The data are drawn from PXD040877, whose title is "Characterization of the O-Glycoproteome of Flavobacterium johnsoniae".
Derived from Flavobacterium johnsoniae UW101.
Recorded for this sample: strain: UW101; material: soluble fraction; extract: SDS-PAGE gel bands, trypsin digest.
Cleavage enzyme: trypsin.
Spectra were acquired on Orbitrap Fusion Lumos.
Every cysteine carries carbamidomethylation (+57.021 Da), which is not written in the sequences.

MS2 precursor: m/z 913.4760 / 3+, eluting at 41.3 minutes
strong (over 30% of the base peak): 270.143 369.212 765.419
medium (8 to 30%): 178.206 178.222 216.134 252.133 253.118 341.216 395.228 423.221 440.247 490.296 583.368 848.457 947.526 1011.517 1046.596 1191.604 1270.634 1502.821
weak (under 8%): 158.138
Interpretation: [Acetyl]-INVALSESTSKLDEVVVM[Oxidation]GFASQKK
Reliability: 35%
Peak annotations:
int SK: 216.134
b2-H2O: 252.133
b2-NH3: 253.118
b2: 270.143
a3: 341.216
b3: 369.212
b4-NH3: 423.221
b4: 440.247
y4: 490.296
y7: 765.419
y8-CH4SO: 848.457
y9-CH4SO: 947.526
y9: 1011.517
y10-CH4SO: 1046.596
y14-CH4SO: 1502.821